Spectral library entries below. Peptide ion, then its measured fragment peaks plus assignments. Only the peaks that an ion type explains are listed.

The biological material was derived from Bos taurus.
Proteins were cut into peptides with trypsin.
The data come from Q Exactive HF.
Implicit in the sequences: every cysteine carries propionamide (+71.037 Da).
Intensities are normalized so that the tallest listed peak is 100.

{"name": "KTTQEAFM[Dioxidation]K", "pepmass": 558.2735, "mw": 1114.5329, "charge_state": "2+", "x": [84.08, 129.10, 147.11, 310.14, 457.21, 886.40, 987.44], "relInt": [85, 100, 25, 28, 20, 28, 23], "ion": ["K-NH3 immonium", "y1-H2O", "y1", "y2", "y3", "y7", "y8"]}
P(correct): 90%

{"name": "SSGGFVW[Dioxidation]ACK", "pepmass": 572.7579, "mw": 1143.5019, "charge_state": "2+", "x": [84.08, 120.08, 129.10, 147.08, 147.11, 157.06, 175.07, 214.08, 321.16, 392.19, 610.26, 709.34, 970.45], "relInt": [33, 94, 38, 100, 39, 50, 60, 40, 58, 34, 64, 54, 47], "ion": ["K-NH3 immonium", "F immonium", "y1-H2O", "a2", "y1", "b2-H2O", "b2", "b3-H2O", "y2", "y3", "y4", "y5", "y8"]}
P(correct): 90%

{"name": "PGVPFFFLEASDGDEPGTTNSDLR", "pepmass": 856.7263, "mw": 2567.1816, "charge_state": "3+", "x": [217.14, 243.14, 245.13, 254.15, 288.20, 392.20, 471.74, 480.74, 539.27, 604.30, 645.34, 652.35, 705.35, 781.39, 792.41, 806.40, 863.42, 905.48, 942.46, 943.46, 960.47, 1034.53, 1071.50, 1089.51, 1105.57, 1261.57, 1479.67, 1608.69], "relInt": [7, 5, 8, 13, 46, 10, 11, 53, 10, 14, 19, 9, 20, 9, 15, 13, 24, 7, 9, 28, 100, 10, 8, 7, 5, 6, 8, 7], "ion": ["internal PF-CO", "internal LE", "internal PF", "b3", "y2", "internal PFF", "y9-H2O^2", "y9^2", "internal PFFF", "y5", "b6", "internal PFFFL", "y6", "internal PFFFLE", "b7", "y7", "y8", "b8", "y9-H2O", "y9-NH3", "y9", "b9", "y10-H2O", "y10", "b10", "y12", "b14", "b15"]}
P(correct): 90%

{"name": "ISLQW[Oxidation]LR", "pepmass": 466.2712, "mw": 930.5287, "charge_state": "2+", "x": [86.10, 173.13, 175.12, 183.11, 201.12, 288.20, 472.26, 490.28, 618.33, 731.41, 818.44], "relInt": [100, 14, 9, 4, 16, 6, 3, 5, 5, 7, 10], "ion": ["L/I immonium", "a2", "y1", "b2-H2O", "b2", "y2", "y3-H2O", "y3", "y4", "y5", "y6"]}
P(correct): 90%